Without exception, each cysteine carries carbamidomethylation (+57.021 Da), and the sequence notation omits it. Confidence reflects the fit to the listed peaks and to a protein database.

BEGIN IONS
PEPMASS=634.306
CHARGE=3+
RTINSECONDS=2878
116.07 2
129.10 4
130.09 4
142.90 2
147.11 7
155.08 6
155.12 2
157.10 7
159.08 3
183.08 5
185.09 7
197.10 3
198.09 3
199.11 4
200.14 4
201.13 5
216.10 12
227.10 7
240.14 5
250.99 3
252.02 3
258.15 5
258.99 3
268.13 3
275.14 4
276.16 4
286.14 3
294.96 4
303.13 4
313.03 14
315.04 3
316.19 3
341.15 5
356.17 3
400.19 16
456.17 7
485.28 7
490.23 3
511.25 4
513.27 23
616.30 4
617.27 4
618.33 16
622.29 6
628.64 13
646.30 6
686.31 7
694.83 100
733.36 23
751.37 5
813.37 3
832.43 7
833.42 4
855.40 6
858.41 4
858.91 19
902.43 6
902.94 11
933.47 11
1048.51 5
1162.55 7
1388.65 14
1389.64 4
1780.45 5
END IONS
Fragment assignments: y12^2 694.83, b5 513.27, y6 733.36, y15^2 858.91, y5 618.33, b4 400.19, y12 1388.65, prec-NH3^3 628.64, int(TN) 216.10, y8 933.47, int(PEND) 456.17, a5 485.28, int(PE) 227.10, y12-NH3^2 686.31, y1 147.11, y7 832.43, b2 185.09, a2 157.10, y10 1162.55, y16^2 902.43, y11^2 646.30, y9 1048.51, y13^2 751.37, a3 258.15, int(TV) 201.13, int(PE-CO) 199.11, int(STN) 303.13, y1-NH3 130.09, y2 276.16, y1-H2O 129.10, b3-H2O 268.13, int(TN-H2O) 198.09, b3 286.14
Likeliest peptide: PSTNIPENDTVDGREEK [firm, 99%]
Intensity explained: 73%; Backbone bonds with an ion: 14 of 16; Measured neutral mass: 1899.896 Da; Order taken from the database: G13-E15

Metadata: Sample source (organism): Homo sapiens. The data were collected using HCD fragmentation.